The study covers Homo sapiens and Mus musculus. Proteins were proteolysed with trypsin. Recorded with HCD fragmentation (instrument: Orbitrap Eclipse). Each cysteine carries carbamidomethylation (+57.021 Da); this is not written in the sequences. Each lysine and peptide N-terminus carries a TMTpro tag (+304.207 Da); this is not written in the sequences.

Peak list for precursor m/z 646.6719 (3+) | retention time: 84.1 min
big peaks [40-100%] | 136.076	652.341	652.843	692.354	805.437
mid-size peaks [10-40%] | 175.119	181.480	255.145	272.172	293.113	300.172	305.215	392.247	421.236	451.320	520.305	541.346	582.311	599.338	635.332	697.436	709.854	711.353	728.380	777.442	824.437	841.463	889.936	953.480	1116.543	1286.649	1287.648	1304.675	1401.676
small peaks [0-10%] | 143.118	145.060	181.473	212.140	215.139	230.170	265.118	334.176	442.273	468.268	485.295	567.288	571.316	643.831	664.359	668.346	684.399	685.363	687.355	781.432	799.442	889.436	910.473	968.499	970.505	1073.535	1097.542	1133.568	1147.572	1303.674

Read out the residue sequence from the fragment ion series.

Precursor m/z = 646.6719, charge = 3+, neutral mass = 1936.994 Da.

From the C-terminus, the y series, with water plus one proton (19.018) as its origin:
y1 175.119: +156.101 = R
y2 272.172: +97.053 = P
y4 485.295: +213.123 = a gap that could be G + R, or N + V
y5 599.338: +114.043 = N
y6 728.380: +129.042 = E
y7 841.463: +113.083 = L/I
y8 970.505: +129.042 = E
y9 1133.568: +163.063 = Y
y11 1303.674: +170.106 = a gap that could be A + V, or G + L/I
Last y -> MH+ (whole peptide): 634.33 = unidentified residues

b series, reading in from the N-terminus, initial value a proton (1.007):
b1 392.247: +391.240 = S with the terminal +304.21
b2 520.305: +128.058 = Q
b3 635.332: +115.027 = maybe D
b4 692.354: +57.022 = G
b5 805.437: +113.083 = L/I
b6 968.499: +163.062 = Y
b7 1097.542: +129.043 = E

Sequence with mass gaps: SQ[gap 115.027]GLYELEN[gap 213.123]PR. I and L are not distinguished.

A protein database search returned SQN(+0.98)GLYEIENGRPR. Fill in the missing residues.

115.027 = N(+0.98) (calculated 115.027)
213.123 = GR (calculated 213.123)
Whole peptide: calculated 1936.993 Da, measured 1936.994.

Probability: 99%
Interpreted peaks:
m/z 136.076: immonium Y
m/z 175.119: y(1)
m/z 255.145: y(2)-NH3
m/z 265.118: internal YE-CO
m/z 272.172: y(2)
m/z 293.113: internal YE
m/z 300.172: y(5)++
m/z 305.215: cleaved tag
m/z 334.176: internal GLY
m/z 392.247: b(1)
m/z 421.236: y(7)++
m/z 468.268: y(4)-NH3
m/z 485.295: y(4)
m/z 520.305: b(2)
m/z 567.288: y(9)++
m/z 582.311: y(5)-NH3
m/z 599.338: y(5)
m/z 635.332: b(3)
m/z 643.831: y(11)-NH3++
m/z 652.341: y(11)++
m/z 652.843: y(11)++ M+1
m/z 664.359: a(4)
m/z 692.354: b(4)
m/z 709.854: y(12)++
m/z 711.353: y(6)-NH3
m/z 728.380: y(6)
m/z 777.442: a(5)
m/z 805.437: b(5)
m/z 824.437: y(7)-NH3
m/z 841.463: y(7)
m/z 953.480: y(8)-NH3
m/z 968.499: b(6)
m/z 970.505: y(8)
m/z 1097.542: b(7)
m/z 1116.543: y(9)-NH3
m/z 1133.568: y(9)
m/z 1286.649: y(11)-NH3
m/z 1287.648: y(11)-NH3 M+1
m/z 1303.674: y(11)
m/z 1304.675: y(11) M+1
m/z 1401.676: y(12)-NH3